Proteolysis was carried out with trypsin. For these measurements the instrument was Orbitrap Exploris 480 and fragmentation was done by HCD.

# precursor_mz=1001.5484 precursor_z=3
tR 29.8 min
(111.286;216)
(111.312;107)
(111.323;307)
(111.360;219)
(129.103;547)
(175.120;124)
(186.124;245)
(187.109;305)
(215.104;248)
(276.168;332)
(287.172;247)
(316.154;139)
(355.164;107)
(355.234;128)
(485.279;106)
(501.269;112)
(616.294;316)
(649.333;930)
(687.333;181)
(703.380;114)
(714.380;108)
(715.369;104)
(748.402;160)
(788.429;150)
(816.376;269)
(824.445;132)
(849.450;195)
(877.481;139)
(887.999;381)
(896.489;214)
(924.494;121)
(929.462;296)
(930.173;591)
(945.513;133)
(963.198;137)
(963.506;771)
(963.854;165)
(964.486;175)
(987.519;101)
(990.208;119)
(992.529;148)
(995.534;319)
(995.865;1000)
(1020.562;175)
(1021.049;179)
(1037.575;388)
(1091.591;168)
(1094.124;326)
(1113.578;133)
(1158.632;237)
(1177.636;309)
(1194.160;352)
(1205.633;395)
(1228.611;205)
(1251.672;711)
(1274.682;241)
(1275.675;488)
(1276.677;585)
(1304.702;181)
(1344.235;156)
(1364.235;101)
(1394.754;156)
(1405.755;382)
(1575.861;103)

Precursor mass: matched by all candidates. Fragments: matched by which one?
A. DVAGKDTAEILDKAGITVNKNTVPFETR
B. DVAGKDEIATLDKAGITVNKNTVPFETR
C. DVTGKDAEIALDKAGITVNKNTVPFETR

Choice C (DVTGKDAEIALDKAGITVNKNTVPFETR). Match counts for b and y ions: 25 for A, 23 for B and 35 for C.

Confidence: 90%
Peaks accounted for: {"175.120": "y_1", "276.168": "y_2", "649.333": "y_5", "748.402": "y_6", "849.450": "y_7", "963.506": "y_8", "1091.591": "y_9", "1205.633": "y_10", "1304.702": "y_11", "1405.755": "y_12", "703.380": "y_12++", "1575.861": "y_14", "788.429": "y_14++", "887.999": "y_16++", "945.513": "y_17++", "1037.575": "y_19++", "1094.124": "y_20++", "1158.632": "y_21++", "1194.160": "y_22++", "1251.672": "y_23++", "1344.235": "y_25++", "896.489": "y_25+++", "1394.754": "y_26++", "930.173": "y_26+++", "963.198": "y_27+++", "215.104": "b_2", "316.154": "b_3", "501.269": "b_5", "616.294": "b_6", "687.333": "b_7", "816.376": "b_8", "929.462": "b_9", "1113.578": "b_11", "1228.611": "b_12", "714.380": "b_14++", "1020.562": "b_20++", "1177.636": "b_23++", "1364.235": "b_26++", "355.164": "b_4-H2O", "187.109": "a_2", "995.534": "precursor-H2O+++", "995.865": "precursor-NH3+++", "186.124": "GK internal", "287.172": "TGK internal"}